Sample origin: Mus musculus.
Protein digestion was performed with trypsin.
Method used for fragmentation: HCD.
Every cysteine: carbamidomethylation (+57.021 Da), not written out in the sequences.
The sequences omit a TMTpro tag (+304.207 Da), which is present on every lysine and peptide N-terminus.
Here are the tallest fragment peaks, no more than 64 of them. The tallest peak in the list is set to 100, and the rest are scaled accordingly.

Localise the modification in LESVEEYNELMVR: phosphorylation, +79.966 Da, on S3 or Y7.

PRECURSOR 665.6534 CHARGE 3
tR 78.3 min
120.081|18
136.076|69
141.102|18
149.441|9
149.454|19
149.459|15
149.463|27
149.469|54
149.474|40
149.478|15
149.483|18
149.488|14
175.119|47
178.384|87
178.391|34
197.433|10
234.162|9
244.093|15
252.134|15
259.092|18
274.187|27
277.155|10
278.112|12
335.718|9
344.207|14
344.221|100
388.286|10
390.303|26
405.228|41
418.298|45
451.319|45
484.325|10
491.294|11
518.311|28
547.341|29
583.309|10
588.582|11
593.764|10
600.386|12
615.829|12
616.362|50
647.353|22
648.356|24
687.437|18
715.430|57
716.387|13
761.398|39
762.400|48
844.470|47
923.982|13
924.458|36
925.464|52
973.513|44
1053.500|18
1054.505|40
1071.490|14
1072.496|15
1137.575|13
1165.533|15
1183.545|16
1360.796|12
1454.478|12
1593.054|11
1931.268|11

So it is S3: LES[Phospho]VEEYNELMVR. The modification must be on S3, not on Y7, to fit y7+ at 924.458, y8+ at 1053.500 and b6+ at 1071.490.

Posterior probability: 99%
Fragment ions: y1+ 175.119 | y2+ 274.187 | y3+ 405.228 | y4+ 518.311 | y5+ 647.353 | y6+ 761.398 | y7+ 924.458 | y8+ 1053.500 | b1+ 418.298 | b2+ 547.341 | b6+ 1071.490 | b3-H3PO4+ 616.362 | b4-H3PO4+ 715.430 | b5-H3PO4+ 844.470 | b6-H3PO4+ 973.513 | a1+ 390.303 | immonium Y 136.076 | b6+ 13C 1072.496